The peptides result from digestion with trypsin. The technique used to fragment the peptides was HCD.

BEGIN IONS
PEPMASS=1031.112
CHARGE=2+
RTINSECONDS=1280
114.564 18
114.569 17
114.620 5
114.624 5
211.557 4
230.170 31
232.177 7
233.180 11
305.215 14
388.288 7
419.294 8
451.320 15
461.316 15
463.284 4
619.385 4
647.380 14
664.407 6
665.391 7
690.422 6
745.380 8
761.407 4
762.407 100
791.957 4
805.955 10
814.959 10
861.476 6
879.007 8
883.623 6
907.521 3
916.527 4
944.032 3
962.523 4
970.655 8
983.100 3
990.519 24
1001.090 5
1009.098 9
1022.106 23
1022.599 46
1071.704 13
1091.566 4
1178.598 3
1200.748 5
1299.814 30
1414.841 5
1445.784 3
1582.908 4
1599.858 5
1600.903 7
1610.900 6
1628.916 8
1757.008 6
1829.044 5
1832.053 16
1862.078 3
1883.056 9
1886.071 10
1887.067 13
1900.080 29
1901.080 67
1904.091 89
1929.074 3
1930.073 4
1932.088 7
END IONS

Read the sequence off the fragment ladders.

Precursor m/z = 1031.112, charge = 2+, neutral mass = 2060.209 Da.

y ladder from the C-terminus, baseline water + proton = 19.018:
y1 451.320: +432.302 = K(+304.21)
y2 883.623: +432.303 = K(+304.21)
y3 970.655: +87.032 = S
y4 1071.704: +101.049 = T
y5 1200.748: +129.044 = E
y6 1299.814: +99.066 = V
y7 1414.841: +115.027 = D
y ion 1600.903: +186.062 = perhaps W, or A + D, or E + G (order unknown)
The whole peptide (MH+) lies 460.31 above the last y ion, matching R with the terminal +304.21

In the b series, reading runs from the N-terminus and begins at a proton (1.007):
b1 461.316: +460.309 = R with the terminal +304.21
b ion 647.380: +186.064 = perhaps W, or A + D, or E + G (order unknown)
b ion 762.407: +115.027 = D
b ion 861.476: +99.069 = V
b ion 990.519: +129.043 = E
b ion 1091.566: +101.047 = T
b ion 1178.598: +87.032 = S
b ion 1610.900: +432.302 = K(+304.21)
Step from the final b ion to the whole peptide (MH+ - H2O): 432.31 = K(+304.21)

Partial sequence: [TMTpro]-R[186.064]DVETSK[TMTpro]K[TMTpro].

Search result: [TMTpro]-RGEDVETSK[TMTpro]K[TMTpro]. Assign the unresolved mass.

186.064: GE, 186.064 by calculation
Total: 2060.205 Da calculated, 2060.209 Da from the precursor.

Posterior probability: 0.99
Assignments:
b4	762.407
precursor-NH3²⁺	1022.599
y6	1299.814
b6	990.519
precursor-H2O²⁺	1022.106
y1	451.320
b1	461.316
intact tag	305.215
b3	647.380
y4	1071.704
b9²⁺	805.955
y3	970.655
b4-NH3	745.380
y9	1600.903
y2	883.623
b9	1610.900
b5	861.476
y7	1414.841
y5	1200.748
y9-H2O	1582.908
y9-H2O²⁺	791.957
b7	1091.566
a6	962.523
a3	619.385
b8	1178.598